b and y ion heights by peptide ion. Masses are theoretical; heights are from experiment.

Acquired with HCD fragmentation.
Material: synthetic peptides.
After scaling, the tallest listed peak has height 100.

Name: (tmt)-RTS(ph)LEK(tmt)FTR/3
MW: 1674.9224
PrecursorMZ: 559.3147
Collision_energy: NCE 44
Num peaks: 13
175.119 100 y1
193.639 5 b1(2+)
212.121 2 y3(2+)
244.163 3 b2(2+)
276.167 10 y2
327.662 1 b3(2+)
386.271 18 b1
390.750 24 y4(2+)
423.235 8 y3
455.271 7 y5(2+)
487.319 11 b2
511.813 10 y6(2+)
780.493 5 y4

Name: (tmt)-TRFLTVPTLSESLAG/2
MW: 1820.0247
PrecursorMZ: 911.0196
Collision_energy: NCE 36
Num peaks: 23
147.076 8 y2
260.160 4 y3
331.218 2 b1
347.193 2 y4
487.319 6 b2
522.824 16 b7(2+)
573.348 61 b8(2+)
629.890 62 b9(2+)
634.387 2 b3
673.406 74 b10(2+)
737.927 100 b11(2+)
747.471 5 b4
781.443 89 b12(2+)
837.985 9 b13(2+)
848.519 18 b5
873.504 7 b14(2+)
874.452 2 y9
947.588 56 b6
1145.688 18 b8
1258.772 11 b9
1345.804 6 b10
1474.847 7 b11
1561.879 6 b12

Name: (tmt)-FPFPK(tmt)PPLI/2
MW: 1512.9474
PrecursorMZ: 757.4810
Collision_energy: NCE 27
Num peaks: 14
377.239 100 b1
439.292 24 y4
447.305 2 y6(2+)
474.291 3 b2
538.339 19 b5(2+)
569.365 9 y8(2+)
586.865 4 b6(2+)
621.360 13 b3
691.934 30 b8(2+)
796.549 1 y5
893.602 14 y6
1040.671 2 y7
1075.670 8 b5
1137.723 35 y8

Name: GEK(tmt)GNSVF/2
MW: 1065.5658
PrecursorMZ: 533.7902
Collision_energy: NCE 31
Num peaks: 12
166.086 43 y1
187.071 21 b2
265.155 36 y2
358.200 5 b5(2+)
401.716 38 b6(2+)
451.251 18 b7(2+)
544.329 88 b3
601.351 38 b4
715.394 95 b5
802.426 100 b6
880.509 12 y6
901.494 23 b7